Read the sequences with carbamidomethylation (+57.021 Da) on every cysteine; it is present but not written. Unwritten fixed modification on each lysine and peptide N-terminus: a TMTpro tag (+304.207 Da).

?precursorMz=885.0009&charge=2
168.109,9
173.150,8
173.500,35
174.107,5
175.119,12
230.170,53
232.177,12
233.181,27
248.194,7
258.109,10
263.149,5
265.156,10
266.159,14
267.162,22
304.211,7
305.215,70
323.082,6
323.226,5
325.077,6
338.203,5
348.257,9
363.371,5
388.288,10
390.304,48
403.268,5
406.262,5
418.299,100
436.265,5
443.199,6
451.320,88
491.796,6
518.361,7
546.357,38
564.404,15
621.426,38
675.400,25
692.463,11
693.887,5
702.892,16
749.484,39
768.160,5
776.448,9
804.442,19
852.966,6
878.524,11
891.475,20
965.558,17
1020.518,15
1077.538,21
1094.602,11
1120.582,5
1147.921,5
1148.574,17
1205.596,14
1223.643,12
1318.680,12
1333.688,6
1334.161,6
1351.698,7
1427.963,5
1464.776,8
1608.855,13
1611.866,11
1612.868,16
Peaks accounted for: b1 at 418.30, y1 at 451.32, whole tag at 305.22, a1 at 390.30, y5 at 749.48, y3 at 621.43, b2 at 546.36, b3 at 675.40, b7 at 1077.54, b5 at 891.48, b4 at 804.44, b8 at 1148.57, y7 at 965.56, y2 at 564.40, b6 at 1020.52, b9 at 1205.60, b10 at 1318.68, y9 at 1223.64, y6 at 878.52, y8 at 1094.60, y4 at 692.46, internal QE at 258.11, a4 at 776.45, a2 at 518.36, y10 at 1351.70, y10-H2O at 1333.69, a8 at 1120.58
What it could be:
1. IQEESEGAGLK: near certain, 99%
PTMs: only the fixed ones | Chemical formula: C64[13C]14H131N15[15N]4O26 | Theoretical neutral mass: 1767.9864 Da | Cleavages seen: 10 of 10 | Precursor neutral mass: 1767.987 Da | Stretches of unproven order: none

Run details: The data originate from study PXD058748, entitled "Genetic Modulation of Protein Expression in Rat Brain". Source species: Rattus norvegicus. Proteolytic enzyme: trypsin. Measured on Orbitrap Fusion (HCD).